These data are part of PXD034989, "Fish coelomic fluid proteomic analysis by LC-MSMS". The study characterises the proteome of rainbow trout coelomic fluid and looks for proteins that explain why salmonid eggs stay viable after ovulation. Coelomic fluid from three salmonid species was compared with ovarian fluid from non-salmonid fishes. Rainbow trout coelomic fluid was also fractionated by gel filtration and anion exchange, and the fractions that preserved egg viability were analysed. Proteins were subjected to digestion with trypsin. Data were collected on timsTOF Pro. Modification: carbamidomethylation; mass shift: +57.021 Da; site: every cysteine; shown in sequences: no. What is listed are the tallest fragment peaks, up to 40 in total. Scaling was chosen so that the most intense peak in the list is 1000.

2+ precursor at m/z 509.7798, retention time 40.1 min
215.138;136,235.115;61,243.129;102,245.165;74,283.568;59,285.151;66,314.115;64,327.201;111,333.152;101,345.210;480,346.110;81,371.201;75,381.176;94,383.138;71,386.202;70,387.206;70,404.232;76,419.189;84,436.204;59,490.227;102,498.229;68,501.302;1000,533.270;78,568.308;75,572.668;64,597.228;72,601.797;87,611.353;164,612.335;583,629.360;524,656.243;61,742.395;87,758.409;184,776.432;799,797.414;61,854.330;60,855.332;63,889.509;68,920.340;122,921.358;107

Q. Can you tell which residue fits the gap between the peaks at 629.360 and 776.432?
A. The residue matching the gap of 147.072 is phenylalanine (F), residue mass 147.068.

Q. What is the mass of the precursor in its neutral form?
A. It comes to 1017.545 Da, via (m/z − 1.00728) × 2.

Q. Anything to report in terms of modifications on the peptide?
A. No, nothing to report.

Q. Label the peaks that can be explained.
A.
- 345.210: y3
- 501.302: y5
- 629.360: y6
- 776.432: y7
- 889.509: y8
- 327.201: y3-H2O
- 611.353: y6-H2O
- 612.335: y6-NH3
- 758.409: y7-H2O
- 215.138: a2
- 333.152: int FQG
- 386.202: int QGVT

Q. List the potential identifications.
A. ELFQGVTPK
Match probability: 99%
Competing matches: none close